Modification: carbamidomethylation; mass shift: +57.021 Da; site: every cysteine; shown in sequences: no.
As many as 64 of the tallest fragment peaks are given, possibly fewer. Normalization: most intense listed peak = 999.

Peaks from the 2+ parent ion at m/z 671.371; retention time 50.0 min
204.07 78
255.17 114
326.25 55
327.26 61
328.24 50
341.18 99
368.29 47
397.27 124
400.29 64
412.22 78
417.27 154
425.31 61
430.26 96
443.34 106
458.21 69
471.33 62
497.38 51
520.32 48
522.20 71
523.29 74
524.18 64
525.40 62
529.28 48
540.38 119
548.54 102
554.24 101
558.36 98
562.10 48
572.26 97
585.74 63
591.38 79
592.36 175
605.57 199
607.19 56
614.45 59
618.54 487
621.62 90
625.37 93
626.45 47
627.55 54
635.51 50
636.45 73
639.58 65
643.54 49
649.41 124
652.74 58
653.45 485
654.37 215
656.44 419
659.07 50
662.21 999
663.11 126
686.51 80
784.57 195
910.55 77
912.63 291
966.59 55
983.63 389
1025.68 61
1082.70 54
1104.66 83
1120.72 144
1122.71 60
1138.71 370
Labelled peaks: 204.07 -> y2, 656.44 -> y6, 784.57 -> y7, 912.63 -> y8, 983.63 -> y9, 1082.70 -> y10, 592.36 -> y11^2, 430.26 -> b5, 558.36 -> b6, 686.51 -> b7, 1025.68 -> b10, 1138.71 -> b11, 966.59 -> y9-NH3, 341.18 -> b4-H2O, 540.38 -> b6-H2O, 1120.72 -> b11-H2O, 662.21 -> precursor-H2O^2
Match: SATVAQQPELIGK
P(correct): 99%
Other candidates: none
Calculated mass: 1340.7300 Da
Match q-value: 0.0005
Neutral mass: 1340.727 Da
Specificity: one end was not made by the enzyme
Residues the ladder does not order: S1-A2, P8-L10, G12-K13

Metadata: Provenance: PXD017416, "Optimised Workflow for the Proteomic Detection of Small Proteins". The sample originates from Bacillus subtilis subsp. subtilis str. 168. Sample conditions: strain: 168 trp+; material: cells; extract: trypsin digest; method: LTQ Orbitrap Elite, CID. Digestion protease: trypsin. Fragmented using CID. Fragments were measured at unit resolution, so match them within 0.5 m/z.